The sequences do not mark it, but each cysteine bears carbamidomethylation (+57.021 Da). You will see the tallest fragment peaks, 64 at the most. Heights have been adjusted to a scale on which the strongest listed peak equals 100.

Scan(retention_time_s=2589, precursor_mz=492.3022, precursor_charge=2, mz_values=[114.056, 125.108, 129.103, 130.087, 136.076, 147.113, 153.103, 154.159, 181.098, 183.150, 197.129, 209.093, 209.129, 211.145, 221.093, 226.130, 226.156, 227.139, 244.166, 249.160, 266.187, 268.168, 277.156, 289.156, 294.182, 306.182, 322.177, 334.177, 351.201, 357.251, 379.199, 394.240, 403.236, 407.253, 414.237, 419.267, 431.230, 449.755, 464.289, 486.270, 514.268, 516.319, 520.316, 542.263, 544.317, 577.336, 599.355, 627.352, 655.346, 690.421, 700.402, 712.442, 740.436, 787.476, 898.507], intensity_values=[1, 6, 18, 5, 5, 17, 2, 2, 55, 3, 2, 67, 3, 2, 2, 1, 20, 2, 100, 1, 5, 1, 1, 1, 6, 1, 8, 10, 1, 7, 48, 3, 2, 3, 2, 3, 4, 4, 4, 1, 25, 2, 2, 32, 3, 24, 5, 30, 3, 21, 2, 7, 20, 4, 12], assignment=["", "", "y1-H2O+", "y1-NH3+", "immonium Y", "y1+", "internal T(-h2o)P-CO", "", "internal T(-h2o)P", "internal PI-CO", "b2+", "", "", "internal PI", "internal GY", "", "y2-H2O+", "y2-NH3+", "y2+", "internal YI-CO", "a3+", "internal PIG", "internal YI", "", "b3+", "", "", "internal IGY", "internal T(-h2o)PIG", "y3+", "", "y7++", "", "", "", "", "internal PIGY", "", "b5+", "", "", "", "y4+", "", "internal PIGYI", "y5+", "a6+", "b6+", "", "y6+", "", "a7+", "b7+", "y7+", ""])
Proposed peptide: LT(-h2o)PIGYIPK 0.90
Formula: C49H78N10O11 | Theoretical neutral mass: 982.5852 Da | Precursor mass error: +4.8 ppm | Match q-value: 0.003

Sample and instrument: Organism: Homo sapiens. Digestion protease: trypsin. Measured on Q Exactive (HCD).